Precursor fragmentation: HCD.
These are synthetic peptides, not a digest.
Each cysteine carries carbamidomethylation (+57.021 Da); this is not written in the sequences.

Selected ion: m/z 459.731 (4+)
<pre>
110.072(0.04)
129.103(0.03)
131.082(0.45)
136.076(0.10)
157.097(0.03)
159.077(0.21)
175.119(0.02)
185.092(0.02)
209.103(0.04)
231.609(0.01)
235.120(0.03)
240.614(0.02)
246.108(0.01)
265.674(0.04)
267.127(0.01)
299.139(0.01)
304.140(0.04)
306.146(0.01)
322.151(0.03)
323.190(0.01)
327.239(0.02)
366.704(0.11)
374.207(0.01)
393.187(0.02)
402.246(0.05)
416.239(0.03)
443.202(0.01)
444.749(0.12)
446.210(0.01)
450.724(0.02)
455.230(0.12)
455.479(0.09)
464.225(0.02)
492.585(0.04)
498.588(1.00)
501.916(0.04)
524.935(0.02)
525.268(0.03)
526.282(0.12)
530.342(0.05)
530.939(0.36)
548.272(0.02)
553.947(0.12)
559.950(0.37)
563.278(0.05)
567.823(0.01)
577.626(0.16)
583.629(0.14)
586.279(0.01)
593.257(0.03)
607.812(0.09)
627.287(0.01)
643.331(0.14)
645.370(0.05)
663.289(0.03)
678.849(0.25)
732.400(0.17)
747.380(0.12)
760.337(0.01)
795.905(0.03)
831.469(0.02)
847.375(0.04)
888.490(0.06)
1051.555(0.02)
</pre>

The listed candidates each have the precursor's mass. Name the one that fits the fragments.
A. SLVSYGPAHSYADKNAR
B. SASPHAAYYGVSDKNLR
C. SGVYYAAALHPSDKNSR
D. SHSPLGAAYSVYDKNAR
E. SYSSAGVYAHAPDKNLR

Candidate B.

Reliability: very strong
Fragment matches: y13^3 (498.59); a2 (131.08); y15^3 (559.95); y14^3 (530.94); y12^2 (678.85); b2 (159.08); y6 (732.40); y16^3 (583.63); y11^2 (643.33); y13^2 (747.38); y9^2 (526.28); y8^2 (444.75); precursor-H2O^4 (455.23); y6^2 (366.70); immonium Y (136.08); precursor-NH3^4 (455.48); y10^2 (607.81); y8 (888.49); y5 (645.37); y4 (530.34); y3 (402.25); immonium H (110.07); int HA (209.10); y4^2 (265.67); int SPH-H2O (304.14); y7^2 (416.24); int SPH (322.15); int PH (235.12); int GV (157.10); int GV-CO (129.10); y14^2 (795.91); int SP (185.09); b8^2 (393.19); b5^2 (240.61); y7 (831.47); y1 (175.12); y9 (1051.56); y5^2 (323.19); b3 (246.11); int HAAY (443.20); int AAY (306.15); b6-H2O^2 (267.13); b5-H2O^2 (231.61)